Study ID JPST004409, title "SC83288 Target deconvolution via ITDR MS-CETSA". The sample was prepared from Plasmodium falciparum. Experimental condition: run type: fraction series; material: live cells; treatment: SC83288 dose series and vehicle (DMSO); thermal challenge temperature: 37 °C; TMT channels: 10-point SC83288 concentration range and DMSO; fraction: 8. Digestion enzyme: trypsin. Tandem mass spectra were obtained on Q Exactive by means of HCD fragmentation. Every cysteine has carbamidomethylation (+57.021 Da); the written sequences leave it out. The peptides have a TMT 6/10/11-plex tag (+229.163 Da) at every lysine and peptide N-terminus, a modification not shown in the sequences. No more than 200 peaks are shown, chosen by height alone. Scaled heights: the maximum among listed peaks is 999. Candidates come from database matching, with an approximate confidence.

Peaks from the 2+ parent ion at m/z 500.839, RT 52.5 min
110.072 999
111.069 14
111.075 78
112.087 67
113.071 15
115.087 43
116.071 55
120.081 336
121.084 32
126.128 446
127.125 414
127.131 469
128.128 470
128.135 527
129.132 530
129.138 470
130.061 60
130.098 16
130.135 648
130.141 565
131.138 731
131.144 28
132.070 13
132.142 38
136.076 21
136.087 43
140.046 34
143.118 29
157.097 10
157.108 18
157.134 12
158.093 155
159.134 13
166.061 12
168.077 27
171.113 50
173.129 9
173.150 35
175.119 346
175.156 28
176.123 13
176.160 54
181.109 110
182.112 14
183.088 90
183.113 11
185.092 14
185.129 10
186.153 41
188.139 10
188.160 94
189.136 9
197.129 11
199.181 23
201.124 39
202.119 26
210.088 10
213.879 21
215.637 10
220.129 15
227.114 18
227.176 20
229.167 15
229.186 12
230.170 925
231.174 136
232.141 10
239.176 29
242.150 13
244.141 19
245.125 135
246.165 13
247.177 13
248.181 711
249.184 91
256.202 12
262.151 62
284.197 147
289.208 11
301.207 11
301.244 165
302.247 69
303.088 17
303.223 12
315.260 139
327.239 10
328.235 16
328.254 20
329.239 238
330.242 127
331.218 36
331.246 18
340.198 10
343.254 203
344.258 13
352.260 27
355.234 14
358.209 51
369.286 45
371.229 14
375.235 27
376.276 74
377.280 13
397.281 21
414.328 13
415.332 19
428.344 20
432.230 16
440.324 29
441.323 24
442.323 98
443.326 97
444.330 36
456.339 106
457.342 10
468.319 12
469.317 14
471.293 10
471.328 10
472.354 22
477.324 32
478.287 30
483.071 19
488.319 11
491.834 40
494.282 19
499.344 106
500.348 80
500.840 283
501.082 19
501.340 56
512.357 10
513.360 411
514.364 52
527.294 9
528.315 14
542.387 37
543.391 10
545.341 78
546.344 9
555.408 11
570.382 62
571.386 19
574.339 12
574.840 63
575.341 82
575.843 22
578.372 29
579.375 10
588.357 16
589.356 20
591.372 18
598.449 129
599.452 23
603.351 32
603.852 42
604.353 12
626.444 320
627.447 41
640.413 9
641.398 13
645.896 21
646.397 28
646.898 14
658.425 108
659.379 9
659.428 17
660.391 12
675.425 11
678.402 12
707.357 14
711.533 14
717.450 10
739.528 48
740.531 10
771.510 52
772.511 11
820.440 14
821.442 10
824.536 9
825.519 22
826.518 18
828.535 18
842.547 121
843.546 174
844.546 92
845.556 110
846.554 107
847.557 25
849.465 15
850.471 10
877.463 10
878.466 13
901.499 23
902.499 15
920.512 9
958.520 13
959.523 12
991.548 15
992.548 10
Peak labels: cleaved tag (230.170); reporter (131.138); reporter (130.135); reporter (130.141); reporter (129.132); reporter (128.135); reporter (129.138); reporter (128.128); reporter (127.131); reporter (126.128); reporter (127.125); b3 (513.360); y1 (175.119); b4 (626.444); precursor^2 (500.840); b1 (343.254); y1-NH3 (158.093); LGL internal (284.197); a1 (315.260); cleaved tag M+1 (231.174); y2-NH3 (245.125); a4 (598.449); y6 (658.425); b2 (456.339); y5 (545.341); R-NH3 immonium (112.087); y2 (262.151); precursor^2 M+1 (501.340); b3 M+1 (514.364); y3-NH3 (358.209); b5 (739.528); b4 M+1 (627.447); precursor-H2O^2 (491.834); reporter M+1 (132.142); reporter (131.144); y3 (375.235); a4 M+1 (599.452); LGLI internal (397.281); a2 (428.344); y2-H2O (244.141); y1-H2O (157.108); y6 M+1 (659.428); GLIS internal (371.229); y5-NH3 (528.315); a5 (711.533); y1 M+1 (176.123); b1 M+1 (344.258); y6-NH3 (641.398); y4 (488.319); b5 M+1 (740.531); y4-NH3 (471.293); b2 M+1 (457.342); y5 M+1 (546.344); y6-H2O (640.413)
Best hit: LLGLISR, confident, 98%
Mods: only the fixed ones | Chemical formula: C43[13C]4H86N11[15N]O11 | Theoretical neutral mass: 999.6644 Da | Matched intensity: 59% | Bonds covered: 6 of 6 | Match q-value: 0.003 | Organism: Plasmodium falciparum | Order taken from the database: none